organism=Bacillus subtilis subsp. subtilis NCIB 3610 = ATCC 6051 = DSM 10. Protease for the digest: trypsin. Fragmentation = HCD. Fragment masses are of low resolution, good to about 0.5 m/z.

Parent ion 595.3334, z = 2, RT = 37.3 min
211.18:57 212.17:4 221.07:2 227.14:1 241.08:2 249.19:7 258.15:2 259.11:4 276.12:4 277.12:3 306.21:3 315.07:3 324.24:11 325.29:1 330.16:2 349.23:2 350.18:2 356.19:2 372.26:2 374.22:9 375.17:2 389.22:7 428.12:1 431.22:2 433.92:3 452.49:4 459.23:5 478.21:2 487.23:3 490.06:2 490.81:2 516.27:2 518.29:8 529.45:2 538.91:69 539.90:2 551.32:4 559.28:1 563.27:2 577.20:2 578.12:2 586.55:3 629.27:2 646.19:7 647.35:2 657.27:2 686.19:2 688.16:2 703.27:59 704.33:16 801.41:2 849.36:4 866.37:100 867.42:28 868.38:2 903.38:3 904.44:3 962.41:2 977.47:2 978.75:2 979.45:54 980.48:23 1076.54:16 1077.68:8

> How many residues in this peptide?
It contains 10 residues.

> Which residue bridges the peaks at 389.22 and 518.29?
A residue mass of 129.04, that of glutamate (E), matches the observed gap of 129.07.

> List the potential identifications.
LPLYGQELTR - almost certain

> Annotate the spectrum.
b2	211.18
y2-H2O	258.15
y2-NH3	259.11
y2	276.12
b3-H2O	306.21
b3	324.24
y3	389.22
a4	459.23
b4	487.23
y4	518.29
y9^2	538.91
y6	703.27
y6 iso1	704.33
b7	801.41
y7-NH3	849.36
y7	866.37
y7 iso1	867.42
y8	979.45
y8 iso1	980.48
y9	1076.54
y9 iso1	1077.68

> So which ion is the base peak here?
m/z 866.37 represents y7, namely the last 7 residues (YGQELTR), charge 1+.